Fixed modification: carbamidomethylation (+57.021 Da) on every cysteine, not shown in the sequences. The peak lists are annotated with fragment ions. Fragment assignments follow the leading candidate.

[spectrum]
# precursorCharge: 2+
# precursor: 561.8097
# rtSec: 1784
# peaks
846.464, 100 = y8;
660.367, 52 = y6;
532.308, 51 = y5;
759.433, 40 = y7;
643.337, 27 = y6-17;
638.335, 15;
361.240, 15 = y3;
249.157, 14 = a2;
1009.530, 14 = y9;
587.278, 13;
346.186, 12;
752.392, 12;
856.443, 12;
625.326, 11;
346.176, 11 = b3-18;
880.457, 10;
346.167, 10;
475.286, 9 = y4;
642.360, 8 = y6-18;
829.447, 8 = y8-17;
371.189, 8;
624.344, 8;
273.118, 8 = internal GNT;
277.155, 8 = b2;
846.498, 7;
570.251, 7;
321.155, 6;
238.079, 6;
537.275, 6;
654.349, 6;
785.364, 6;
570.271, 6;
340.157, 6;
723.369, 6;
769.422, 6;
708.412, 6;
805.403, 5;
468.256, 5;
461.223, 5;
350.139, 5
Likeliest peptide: LYSVQGNTLK - confident, 99%
Matched intensity: 64%
Bond coverage: 7 of 9
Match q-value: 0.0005
Precursor neutral mass: 1121.605 Da

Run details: The proteins had been digested by trypsin. MS/MS acquired on timsTOF Pro.